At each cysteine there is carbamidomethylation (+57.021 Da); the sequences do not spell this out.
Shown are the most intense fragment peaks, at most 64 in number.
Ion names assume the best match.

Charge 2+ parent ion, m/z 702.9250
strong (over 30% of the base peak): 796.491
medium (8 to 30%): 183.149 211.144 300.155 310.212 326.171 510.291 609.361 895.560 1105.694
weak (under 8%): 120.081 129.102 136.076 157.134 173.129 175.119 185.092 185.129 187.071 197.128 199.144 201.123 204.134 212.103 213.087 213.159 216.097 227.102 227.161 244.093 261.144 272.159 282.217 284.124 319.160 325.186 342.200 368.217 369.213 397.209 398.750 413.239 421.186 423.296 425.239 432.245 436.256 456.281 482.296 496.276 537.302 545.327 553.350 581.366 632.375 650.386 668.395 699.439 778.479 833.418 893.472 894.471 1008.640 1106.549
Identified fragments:
* 699.44 = y(6)
* 796.49 = y(7)
* 398.75 = y(7)^2
* 895.56 = y(8)
* 1008.64 = y(9)
* 1105.69 = y(10)
* 553.35 = y(10)^2
* 185.13 = b(2)
* 300.16 = b(3)
* 397.21 = b(4)
* 510.29 = b(5)
* 609.36 = b(6)
* 129.10 = y(1)-H2O
* 778.48 = y(7)-H2O
* 157.13 = a(2)
* 272.16 = a(3)
* 369.21 = a(4)
* 482.30 = a(5)
* 581.37 = a(6)
* 183.15 = internal-PL-CO
* 185.09 = internal-DP-CO
* 187.07 = internal-AD
* 197.13 = internal-VP
* 211.14 = internal-PL
* 213.09 = internal-DP
* 213.16 = internal-LV
* 284.12 = internal-ADP
* 310.21 = internal-PLV
* 326.17 = internal-DPL
* 425.24 = internal-DPLV
* 436.26 = internal-PPQL
* 456.28 = internal-QLTI
* 537.30 = internal-PPQLT
* 632.38 = internal-PLVPPQ
* 650.39 = internal-PPQLTI
Likeliest peptide: LADPLVPPQLTIK
Match probability: 99%
Error: -2.4 ppm
Share of listed intensity explained: 80%
Cleavages seen: 6 of 12
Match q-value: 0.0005
Protein: NADH-ubiquinone oxidoreductase 75 kDa subunit, mitochondrial (NDUFS1, P28331)
Position in protein: 680-692
Species: Homo sapiens
Cleavage: one end was not made by the enzyme
Residues whose order the peaks leave open: L1-A2, P8-K13

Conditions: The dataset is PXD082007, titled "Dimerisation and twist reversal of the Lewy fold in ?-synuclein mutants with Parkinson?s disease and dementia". The sample material stems from Homo sapiens. Sample details: material: brain; extract: sarkosyl-insoluble fraction; clinical group: Parkinson's disease; method: label-free LC-MS/MS, Q Exactive Plus. Digestion of the proteins employed trypsin. The fragments were produced by HCD.